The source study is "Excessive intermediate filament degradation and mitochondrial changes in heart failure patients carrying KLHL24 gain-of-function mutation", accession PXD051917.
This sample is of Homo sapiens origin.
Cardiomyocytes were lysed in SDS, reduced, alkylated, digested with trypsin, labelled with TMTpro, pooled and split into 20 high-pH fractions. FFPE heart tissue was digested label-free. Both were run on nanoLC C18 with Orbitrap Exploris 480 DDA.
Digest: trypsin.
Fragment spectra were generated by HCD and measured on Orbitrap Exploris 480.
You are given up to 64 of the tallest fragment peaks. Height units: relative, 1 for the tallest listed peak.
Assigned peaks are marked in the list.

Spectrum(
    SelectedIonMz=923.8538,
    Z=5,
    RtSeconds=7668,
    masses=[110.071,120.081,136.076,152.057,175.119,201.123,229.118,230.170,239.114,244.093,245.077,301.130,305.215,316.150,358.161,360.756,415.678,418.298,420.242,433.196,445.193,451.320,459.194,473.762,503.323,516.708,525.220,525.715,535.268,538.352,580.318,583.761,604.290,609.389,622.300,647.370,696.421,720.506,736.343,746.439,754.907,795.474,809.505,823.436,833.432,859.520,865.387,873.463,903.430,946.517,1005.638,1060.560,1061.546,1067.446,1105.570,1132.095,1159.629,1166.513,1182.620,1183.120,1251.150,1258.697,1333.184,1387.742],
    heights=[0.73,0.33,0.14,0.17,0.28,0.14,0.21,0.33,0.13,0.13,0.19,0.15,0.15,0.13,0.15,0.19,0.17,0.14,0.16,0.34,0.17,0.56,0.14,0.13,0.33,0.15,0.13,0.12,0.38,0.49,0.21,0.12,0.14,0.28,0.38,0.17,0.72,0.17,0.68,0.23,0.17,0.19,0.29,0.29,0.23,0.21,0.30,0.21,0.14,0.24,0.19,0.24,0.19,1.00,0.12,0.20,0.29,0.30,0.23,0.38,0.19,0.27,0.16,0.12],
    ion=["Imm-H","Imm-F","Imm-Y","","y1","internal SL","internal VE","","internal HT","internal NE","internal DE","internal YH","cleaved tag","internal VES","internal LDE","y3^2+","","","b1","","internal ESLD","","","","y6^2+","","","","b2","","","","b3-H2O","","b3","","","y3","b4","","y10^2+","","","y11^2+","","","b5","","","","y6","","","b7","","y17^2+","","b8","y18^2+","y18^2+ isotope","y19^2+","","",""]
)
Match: (tmtpro)-DDSNESDVVESLDEIYHTGTFAQIHEMQDLGDK(tmtpro)LR [0.90]
Molecular formula: C185[13C]14H310N48[15N]4O71S
Share of listed intensity explained: 54%
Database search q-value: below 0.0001
From protein: Lon protease homolog, mitochondrial (LONP1, P36776)
Protein positions: 171-205
Taxon: Homo sapiens
Measured neutral mass: 4614.233 Da